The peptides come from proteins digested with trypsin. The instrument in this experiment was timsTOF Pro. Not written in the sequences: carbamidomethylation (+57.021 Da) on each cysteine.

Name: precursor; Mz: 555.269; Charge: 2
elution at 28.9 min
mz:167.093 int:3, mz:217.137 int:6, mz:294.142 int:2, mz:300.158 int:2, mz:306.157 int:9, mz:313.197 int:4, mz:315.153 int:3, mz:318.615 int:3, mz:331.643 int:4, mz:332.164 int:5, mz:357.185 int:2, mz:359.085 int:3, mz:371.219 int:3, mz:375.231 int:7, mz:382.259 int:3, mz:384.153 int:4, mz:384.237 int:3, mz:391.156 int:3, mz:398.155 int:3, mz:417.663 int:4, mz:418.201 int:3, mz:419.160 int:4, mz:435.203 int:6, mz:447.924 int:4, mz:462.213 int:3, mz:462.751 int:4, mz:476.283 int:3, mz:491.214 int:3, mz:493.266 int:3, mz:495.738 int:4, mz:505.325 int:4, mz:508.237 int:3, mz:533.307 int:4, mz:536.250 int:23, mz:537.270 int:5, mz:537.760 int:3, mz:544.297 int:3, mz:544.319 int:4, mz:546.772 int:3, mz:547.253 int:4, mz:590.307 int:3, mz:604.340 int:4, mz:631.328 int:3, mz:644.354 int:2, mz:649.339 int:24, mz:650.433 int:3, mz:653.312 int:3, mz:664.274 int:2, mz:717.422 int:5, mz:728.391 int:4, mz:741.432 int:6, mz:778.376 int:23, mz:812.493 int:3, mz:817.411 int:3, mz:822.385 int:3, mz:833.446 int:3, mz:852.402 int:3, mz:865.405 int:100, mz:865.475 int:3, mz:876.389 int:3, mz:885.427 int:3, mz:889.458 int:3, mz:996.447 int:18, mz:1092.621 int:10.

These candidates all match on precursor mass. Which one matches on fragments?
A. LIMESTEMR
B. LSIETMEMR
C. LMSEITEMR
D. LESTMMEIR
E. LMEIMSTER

C

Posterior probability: 99%
Peak annotations: 217.137 [a2]; 306.157 [y2]; 332.164 [b3]; 435.203 [y3]; 536.250 [y4]; 631.328 [y5-H2O]; 649.339 [y5]; 778.376 [y6]; 865.405 [y7]; 996.447 [y8]